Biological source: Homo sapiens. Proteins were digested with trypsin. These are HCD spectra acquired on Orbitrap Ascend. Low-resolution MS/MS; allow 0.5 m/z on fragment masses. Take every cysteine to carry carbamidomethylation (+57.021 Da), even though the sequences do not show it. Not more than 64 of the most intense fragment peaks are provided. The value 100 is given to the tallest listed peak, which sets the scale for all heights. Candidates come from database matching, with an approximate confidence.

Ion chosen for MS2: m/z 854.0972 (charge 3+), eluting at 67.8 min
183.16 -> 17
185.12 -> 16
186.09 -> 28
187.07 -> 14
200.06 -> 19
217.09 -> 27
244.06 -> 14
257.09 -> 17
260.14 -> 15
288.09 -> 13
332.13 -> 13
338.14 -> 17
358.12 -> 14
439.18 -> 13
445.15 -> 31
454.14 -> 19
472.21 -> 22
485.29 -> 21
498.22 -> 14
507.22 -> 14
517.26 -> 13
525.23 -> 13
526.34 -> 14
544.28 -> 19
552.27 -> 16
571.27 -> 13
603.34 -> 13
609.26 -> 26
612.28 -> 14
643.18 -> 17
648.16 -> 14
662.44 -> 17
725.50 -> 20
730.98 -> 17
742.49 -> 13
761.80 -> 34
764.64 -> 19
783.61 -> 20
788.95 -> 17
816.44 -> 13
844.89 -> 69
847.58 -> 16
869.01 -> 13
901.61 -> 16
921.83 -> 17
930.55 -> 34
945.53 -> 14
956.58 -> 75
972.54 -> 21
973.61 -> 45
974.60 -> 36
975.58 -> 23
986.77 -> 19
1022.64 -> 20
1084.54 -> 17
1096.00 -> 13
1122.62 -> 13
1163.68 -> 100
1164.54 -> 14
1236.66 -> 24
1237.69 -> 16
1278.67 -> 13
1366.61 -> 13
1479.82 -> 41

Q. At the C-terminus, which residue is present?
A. Arginine, R.

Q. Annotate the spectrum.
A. 185.12 (y1); 609.26 (y5); 956.58 (y8); 1084.54 (y9); 764.64 (y13²⁺); 930.55 (y16²⁺); 1022.64 (y18²⁺); 1096.00 (y19²⁺); 816.44 (y22³⁺); 186.09 (b2); 257.09 (b3); 517.26 (b5); 571.27 (b6-NH3)

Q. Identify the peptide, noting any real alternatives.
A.
  NAALFALGQFSENLQPHISSYSR(+10.01) (firm)

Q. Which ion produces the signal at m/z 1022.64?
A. It is y18²⁺ at m/z 1022.64: the last 18 residues (ALGQFSENLQPHISSYSR), charge 2+.

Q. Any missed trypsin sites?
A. The peptide contains none.